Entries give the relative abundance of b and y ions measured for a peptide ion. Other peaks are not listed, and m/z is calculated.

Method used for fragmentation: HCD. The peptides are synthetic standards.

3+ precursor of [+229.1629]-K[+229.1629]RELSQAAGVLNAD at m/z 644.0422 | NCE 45
700.425 100.0 b9^2
636.395 41.0 b7^2
671.914 41.0 b8^2
600.877 34.0 b6^2
134.045 12.0 y1
205.082 11.0 y2
749.959 11.0 b10^2
536.848 7.0 b5^2
436.790 4.0 b3^2
372.268 3.0 b2^2
1399.842 3.0 b9
493.332 2.0 b4^2
863.522 2.0 b12^2
319.125 1.0 y3
806.501 1.0 b11^2
1200.746 1.0 b6

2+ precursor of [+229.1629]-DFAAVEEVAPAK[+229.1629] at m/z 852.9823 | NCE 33
544.366 100.0 y3
634.340 65.0 b4
991.493 57.0 b7
615.403 50.0 y4
1090.562 44.0 b8
376.276 41.0 y1
563.303 41.0 b3
733.408 38.0 b5
1161.599 37.0 b9
862.451 34.0 b6
345.197 33.0 b1
972.556 27.0 y7
492.266 25.0 b2
714.471 15.0 y5
843.514 15.0 y6
1142.662 15.0 y9
1071.625 13.0 y8
1213.699 5.0 y10
447.313 4.0 y2
1360.767 4.0 y11

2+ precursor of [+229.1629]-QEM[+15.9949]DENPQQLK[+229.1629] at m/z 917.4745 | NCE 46
358.229 100.0 b1
376.276 76.0 y1
487.271 65.0 b2
489.360 40.0 y2
842.530 36.0 y5
617.418 24.0 y3
745.477 6.0 y4
749.334 5.0 b4
956.573 5.0 y6
992.419 4.0 b6
878.376 3.0 b5
634.307 2.0 b3
1085.615 2.0 y7
1200.642 1.0 y8

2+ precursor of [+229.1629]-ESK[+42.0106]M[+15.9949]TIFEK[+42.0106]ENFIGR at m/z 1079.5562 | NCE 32
359.213 100.0 b1
606.336 75.0 y5
616.350 72.0 b3
1181.595 69.0 y9
905.484 62.0 y7
1294.679 60.0 y10
446.245 46.0 b2
977.518 39.0 b6
1034.526 37.0 y8
232.140 35.0 y2
1395.727 28.0 y11
175.119 26.0 y1
864.433 19.0 b5
492.293 18.0 y4
345.224 14.0 y3
735.378 14.0 y6
763.386 14.0 b4
1124.586 14.0 b7
1253.629 12.0 b8
907.448 11.0 b12^2

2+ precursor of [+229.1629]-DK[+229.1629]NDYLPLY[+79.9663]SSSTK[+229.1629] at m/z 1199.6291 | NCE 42
931.525 100.0 b4
376.276 44.0 y1
1094.588 39.0 b5
477.323 22.0 y2
1207.672 22.0 b6
564.355 20.0 y3
1191.586 19.0 y8
651.387 16.0 y4
345.197 15.0 b1
738.419 15.0 y5
816.498 13.0 b3
1304.670 5.0 y9
652.866 3.0 b7^2
981.449 3.0 y6
1417.809 3.0 b8
1467.733 3.0 y10
709.408 2.0 b8^2

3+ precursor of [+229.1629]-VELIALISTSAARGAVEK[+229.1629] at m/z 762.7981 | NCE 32
329.239 100.0 b1
801.972 100.0 y14^2
979.578 100.0 y17^2
376.276 50.0 y1
458.281 50.0 b2
732.445 50.0 y5
755.486 50.0 b5
777.974 50.0 b13^2
858.514 50.0 y15^2
915.057 50.0 y16^2

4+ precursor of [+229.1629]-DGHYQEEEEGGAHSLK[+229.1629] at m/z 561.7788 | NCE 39
539.278 100.0 b3
576.392 88.0 y3
376.276 71.0 y1
270.142 61.0 b3^2
489.360 46.0 y2
402.219 44.0 b2
415.703 44.0 b5^2
357.229 36.0 y4^2
480.225 30.0 b6^2
544.746 24.0 b7^2
351.674 22.0 b4^2
702.341 20.0 b4
345.197 18.0 b1
609.267 17.0 b8^2
449.769 16.0 y7^2
713.451 13.0 y4
514.290 9.0 y8^2
730.810 9.0 b11^2
578.812 7.0 y9^2
673.789 7.0 b9^2
707.854 7.0 y11^2
643.333 6.0 y10^2
830.399 5.0 b5
392.748 4.0 y5^2
421.258 4.0 y6^2
898.531 4.0 y7
784.488 2.0 y5
841.509 2.0 y6
959.442 2.0 b6
1027.573 2.0 y8
1088.485 2.0 b7
556.908 1.0 b13^3
766.329 1.0 b12^2
771.883 1.0 y12^2

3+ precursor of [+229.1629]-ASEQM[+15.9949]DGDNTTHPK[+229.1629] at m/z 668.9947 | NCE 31
473.328 100.0 y2
305.697 20.0 y3^2
463.766 18.2 y6^2
549.791 18.2 y8^2
766.828 16.4 b12^2
610.387 14.6 y3
711.435 9.1 y4
907.403 9.1 b6
1079.451 9.1 b8
1395.590 9.1 b11
376.276 7.3 y1
517.282 5.5 b3
645.341 5.5 b4
301.207 3.6 b1
356.221 3.6 y4^2
406.745 3.6 y5^2
792.376 3.6 b5
812.483 3.6 y5
1193.494 3.6 b9
521.280 1.8 y7^2
1294.542 1.8 b10

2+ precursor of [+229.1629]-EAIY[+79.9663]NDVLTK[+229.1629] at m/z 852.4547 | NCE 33
359.213 100.0 b1
376.276 80.0 y1
430.250 76.0 b2
477.323 64.0 y2
689.476 52.0 y4
543.334 44.0 b3
590.407 42.0 y3
1015.434 34.0 b6
1345.697 13.0 y9
786.364 12.0 b4
1114.502 12.0 b7
1161.575 11.0 y7
1227.586 10.0 b8
1274.660 9.0 y8
900.407 7.0 b5
1328.634 2.0 b9

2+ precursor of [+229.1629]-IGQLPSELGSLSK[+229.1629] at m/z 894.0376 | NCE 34
641.418 100.0 b4
1146.657 100.0 y9
528.334 92.9 b3
343.254 42.8 b1
376.276 28.6 y1
463.308 28.6 y2
720.445 28.6 y5
833.529 21.4 y6
400.276 14.3 b2
954.546 14.3 b7
1259.741 14.3 y10
1444.821 14.3 y12
576.392 7.1 y3
663.424 7.1 y4
1067.630 7.1 b8